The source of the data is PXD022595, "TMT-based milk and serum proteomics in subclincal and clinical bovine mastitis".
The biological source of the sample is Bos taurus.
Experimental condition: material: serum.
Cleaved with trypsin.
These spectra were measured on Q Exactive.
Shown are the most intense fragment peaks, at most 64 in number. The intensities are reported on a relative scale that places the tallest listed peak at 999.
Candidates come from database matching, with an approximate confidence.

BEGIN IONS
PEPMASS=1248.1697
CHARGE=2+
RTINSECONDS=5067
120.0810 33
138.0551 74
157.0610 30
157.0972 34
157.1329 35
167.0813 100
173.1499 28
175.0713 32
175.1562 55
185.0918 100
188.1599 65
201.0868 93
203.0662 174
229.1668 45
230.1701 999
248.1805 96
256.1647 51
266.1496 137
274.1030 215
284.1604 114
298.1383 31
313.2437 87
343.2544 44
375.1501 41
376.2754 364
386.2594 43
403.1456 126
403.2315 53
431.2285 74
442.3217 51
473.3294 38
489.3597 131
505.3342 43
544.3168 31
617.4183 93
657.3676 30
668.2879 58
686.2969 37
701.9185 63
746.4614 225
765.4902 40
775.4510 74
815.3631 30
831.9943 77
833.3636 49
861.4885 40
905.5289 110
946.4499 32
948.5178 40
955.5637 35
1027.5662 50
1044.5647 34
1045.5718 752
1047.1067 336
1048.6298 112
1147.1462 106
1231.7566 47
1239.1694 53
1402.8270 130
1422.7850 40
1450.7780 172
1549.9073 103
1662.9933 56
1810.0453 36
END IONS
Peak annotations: 376.2754 = y1 | 489.3597 = y2 | 617.4183 = y3 | 746.4614 = y4 | 861.4885 = y5 | 948.5178 = y6 | 1045.5718 = y7 | 1402.8270 = y8 | 1549.9073 = y9 | 775.4510 = y9^2+ | 1662.9933 = y10 | 831.9943 = y10^2+ | 1810.0453 = y11 | 905.5289 = y11^2+ | 1047.1067 = y14^2+ | 1147.1462 = y16^2+ | 203.0662 = b2 | 274.1030 = b3 | 403.1456 = b4 | 686.2969 = b7 | 833.3636 = b8 | 946.4499 = b9 | 1450.7780 = b11 | 1027.5662 = y7-H2O | 668.2879 = b7-H2O | 815.3631 = b8-H2O | 175.0713 = a2 | 375.1501 = a4 | 1422.7850 = a11 | 1239.1694 = prec-H2O^2+ | 157.0972 = internal PS-CO | 167.0813 = internal PS-H2O | 185.0918 = internal PS | 201.0868 = internal AE | 266.1496 = internal PSV-H2O | 284.1604 = internal PSV | 298.1383 = internal AEP | 431.2285 = internal PSVF | 505.3342 = internal FK(tmt) | 765.4902 = internal FLFK(tmt) | 120.0810 = imm F | 230.1701 = tag ion
Suggested sequence: SDAEPSVFLFK(tmt)PSDEQLK(tmt), 0.99
Mods: a TMT 6/10/11-plex tag on K11 and a TMT 6/10/11-plex tag on K18
Precursor mass error: -4.5 ppm
Bonds covered: 14 of 17
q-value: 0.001
Protein: IGK protein (IGK, Q05B55)
Position in protein: 134-151
Organism: Bos taurus
Precursor neutral mass: 2494.325 Da
Residues the ladder does not order: S1-D2, P5-V7